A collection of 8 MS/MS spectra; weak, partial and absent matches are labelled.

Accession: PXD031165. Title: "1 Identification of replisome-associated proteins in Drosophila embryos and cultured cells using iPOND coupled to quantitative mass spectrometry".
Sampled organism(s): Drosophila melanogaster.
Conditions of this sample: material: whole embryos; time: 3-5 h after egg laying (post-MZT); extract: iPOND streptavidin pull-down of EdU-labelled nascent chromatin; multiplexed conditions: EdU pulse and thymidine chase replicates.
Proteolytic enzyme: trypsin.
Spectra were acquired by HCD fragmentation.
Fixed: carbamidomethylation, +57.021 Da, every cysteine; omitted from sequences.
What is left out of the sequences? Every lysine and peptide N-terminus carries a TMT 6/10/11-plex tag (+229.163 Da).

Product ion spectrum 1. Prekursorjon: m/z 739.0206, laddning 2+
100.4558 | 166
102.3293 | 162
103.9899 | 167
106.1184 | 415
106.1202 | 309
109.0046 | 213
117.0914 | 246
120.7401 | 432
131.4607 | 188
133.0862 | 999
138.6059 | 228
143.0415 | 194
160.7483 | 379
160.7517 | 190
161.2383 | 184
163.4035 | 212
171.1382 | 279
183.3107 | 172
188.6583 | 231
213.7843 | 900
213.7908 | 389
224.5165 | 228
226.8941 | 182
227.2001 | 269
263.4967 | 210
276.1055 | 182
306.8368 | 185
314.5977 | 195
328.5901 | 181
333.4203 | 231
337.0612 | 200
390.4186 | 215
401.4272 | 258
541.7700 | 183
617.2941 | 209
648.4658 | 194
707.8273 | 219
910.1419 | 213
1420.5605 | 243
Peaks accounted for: no ion series assigned
Sequence: unknown

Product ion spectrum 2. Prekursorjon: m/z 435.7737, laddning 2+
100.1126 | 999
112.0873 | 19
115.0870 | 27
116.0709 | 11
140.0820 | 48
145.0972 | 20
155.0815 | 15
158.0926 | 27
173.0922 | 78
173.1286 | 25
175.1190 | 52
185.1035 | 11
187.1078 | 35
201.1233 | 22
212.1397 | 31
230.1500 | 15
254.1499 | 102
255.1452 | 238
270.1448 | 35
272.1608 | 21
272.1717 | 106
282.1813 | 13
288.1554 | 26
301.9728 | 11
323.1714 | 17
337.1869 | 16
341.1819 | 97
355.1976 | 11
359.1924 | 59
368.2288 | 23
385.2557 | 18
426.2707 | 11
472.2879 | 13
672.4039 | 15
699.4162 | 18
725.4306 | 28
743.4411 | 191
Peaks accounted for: no ion series assigned
Sequence: unidentified

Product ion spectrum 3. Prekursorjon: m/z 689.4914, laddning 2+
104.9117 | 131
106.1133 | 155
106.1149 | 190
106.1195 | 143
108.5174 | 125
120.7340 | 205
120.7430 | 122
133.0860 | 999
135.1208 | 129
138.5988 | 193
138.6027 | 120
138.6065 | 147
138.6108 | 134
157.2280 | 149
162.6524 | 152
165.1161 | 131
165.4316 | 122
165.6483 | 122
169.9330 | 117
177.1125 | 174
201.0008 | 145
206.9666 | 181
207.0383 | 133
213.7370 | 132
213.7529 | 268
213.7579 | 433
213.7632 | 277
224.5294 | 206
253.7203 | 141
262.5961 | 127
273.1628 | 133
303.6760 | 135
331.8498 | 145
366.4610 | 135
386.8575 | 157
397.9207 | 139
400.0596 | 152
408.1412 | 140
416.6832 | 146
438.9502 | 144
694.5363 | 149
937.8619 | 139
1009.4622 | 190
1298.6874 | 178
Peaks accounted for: no ion series assigned
Sequence: unknown

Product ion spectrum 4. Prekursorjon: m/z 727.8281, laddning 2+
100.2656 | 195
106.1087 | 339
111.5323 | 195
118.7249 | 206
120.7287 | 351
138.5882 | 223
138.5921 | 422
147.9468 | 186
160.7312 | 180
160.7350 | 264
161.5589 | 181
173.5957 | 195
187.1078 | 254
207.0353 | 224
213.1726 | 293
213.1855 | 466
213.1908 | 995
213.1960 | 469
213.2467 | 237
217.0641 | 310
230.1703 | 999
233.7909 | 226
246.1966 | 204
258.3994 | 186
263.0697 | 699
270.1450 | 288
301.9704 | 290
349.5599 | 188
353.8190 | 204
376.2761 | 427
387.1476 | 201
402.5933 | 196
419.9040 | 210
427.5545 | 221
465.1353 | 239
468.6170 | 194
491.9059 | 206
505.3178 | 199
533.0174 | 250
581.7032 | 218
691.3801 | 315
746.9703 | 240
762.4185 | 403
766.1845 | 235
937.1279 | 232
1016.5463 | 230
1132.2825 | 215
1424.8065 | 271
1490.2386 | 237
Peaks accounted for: no ion series assigned
Sequence: no confident match

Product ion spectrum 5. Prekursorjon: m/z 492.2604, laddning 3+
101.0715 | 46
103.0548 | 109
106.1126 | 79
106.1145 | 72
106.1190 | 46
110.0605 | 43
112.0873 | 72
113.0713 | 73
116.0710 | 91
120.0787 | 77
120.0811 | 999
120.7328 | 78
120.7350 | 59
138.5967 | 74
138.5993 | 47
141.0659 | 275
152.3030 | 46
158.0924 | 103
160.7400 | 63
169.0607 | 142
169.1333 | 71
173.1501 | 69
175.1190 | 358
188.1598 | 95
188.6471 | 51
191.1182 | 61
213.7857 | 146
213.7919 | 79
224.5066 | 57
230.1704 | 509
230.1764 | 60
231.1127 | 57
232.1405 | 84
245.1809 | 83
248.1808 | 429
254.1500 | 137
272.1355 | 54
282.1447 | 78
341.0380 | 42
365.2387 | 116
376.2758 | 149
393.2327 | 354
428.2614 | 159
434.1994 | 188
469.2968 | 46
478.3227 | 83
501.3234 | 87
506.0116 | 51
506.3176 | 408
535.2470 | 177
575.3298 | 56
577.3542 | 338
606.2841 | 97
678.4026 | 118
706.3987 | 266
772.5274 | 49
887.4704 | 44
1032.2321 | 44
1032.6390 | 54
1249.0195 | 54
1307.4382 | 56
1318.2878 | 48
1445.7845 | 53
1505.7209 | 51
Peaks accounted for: no ion series assigned
Sequence: no confident match

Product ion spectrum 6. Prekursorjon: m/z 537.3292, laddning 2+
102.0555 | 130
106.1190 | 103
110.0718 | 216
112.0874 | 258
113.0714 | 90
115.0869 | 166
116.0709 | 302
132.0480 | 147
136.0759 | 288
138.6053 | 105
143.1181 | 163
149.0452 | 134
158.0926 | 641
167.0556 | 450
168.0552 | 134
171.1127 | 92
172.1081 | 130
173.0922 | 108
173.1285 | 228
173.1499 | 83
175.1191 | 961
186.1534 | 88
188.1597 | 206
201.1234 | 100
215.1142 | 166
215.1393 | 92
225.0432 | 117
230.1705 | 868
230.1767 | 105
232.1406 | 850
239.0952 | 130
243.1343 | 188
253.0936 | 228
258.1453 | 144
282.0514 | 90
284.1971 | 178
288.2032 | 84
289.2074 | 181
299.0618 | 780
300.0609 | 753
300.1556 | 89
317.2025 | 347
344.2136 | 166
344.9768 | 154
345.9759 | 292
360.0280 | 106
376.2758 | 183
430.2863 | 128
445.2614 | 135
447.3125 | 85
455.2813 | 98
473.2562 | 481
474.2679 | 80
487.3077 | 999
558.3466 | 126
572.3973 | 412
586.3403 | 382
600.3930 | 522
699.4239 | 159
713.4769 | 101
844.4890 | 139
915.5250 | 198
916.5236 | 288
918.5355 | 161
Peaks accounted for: y1 at 175.12; y2 at 232.14; y4 at 474.27; b1 at 317.20; b2 at 430.29; b3 at 487.31; b4 at 600.39; b5 at 713.48; y1-NH3 at 158.09; y2-NH3 at 215.11; a1 at 289.21; a4 at 572.40; LGI internal at 284.20; LEG internal at 300.16; immonium E at 102.06; immonium R-NH3 at 112.09; cleaved tag at 230.17
Sequence: SLGILEGR [probable, 90%]

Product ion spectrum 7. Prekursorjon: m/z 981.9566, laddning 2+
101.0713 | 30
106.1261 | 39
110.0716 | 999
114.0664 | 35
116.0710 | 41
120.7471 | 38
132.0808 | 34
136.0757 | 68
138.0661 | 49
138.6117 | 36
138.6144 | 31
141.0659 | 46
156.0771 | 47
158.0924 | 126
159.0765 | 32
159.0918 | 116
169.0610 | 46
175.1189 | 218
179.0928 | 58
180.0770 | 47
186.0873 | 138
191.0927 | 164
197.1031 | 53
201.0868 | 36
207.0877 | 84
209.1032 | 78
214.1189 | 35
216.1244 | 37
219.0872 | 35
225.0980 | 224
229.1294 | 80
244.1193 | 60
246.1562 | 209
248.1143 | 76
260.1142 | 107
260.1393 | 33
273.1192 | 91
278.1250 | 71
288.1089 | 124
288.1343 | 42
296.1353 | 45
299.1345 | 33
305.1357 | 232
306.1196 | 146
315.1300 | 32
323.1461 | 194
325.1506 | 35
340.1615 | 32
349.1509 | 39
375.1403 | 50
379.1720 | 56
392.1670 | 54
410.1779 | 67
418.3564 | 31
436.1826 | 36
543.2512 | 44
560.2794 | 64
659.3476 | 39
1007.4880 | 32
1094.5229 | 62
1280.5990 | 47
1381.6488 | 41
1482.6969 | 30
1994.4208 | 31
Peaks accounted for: no ion series assigned
Sequence: unassigned

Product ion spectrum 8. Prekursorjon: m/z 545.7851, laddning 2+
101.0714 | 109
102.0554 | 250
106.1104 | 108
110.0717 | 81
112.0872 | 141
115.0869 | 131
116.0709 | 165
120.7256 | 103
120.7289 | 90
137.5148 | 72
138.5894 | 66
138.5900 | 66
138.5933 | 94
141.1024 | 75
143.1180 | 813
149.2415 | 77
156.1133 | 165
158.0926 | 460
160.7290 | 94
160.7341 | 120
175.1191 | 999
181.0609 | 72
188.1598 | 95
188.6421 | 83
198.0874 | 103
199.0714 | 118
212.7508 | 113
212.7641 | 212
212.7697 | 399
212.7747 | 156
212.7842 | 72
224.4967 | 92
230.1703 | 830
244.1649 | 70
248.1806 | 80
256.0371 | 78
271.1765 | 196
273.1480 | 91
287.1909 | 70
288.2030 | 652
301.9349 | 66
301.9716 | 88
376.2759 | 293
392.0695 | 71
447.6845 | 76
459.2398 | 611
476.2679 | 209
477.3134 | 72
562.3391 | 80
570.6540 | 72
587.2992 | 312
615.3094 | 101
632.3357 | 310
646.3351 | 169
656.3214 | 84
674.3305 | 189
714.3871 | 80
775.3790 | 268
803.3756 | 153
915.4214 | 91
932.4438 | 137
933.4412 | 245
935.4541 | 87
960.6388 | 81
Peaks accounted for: y1 at 175.12; y2 at 288.20; y5 at 632.34; b1 at 287.19; b3 at 459.24; b4 at 587.30; b5 at 674.33; b6 at 803.38; y1-NH3 at 158.09; y2-NH3 at 271.18; y5-NH3 at 615.31; b5-H2O at 656.32; a5 at 646.34; a6 at 775.38; immonium Q at 101.07; immonium E at 102.06; immonium R-NH3 at 112.09; cleaved tag at 230.17
Sequence: GGDQSELR [favoured, 75%]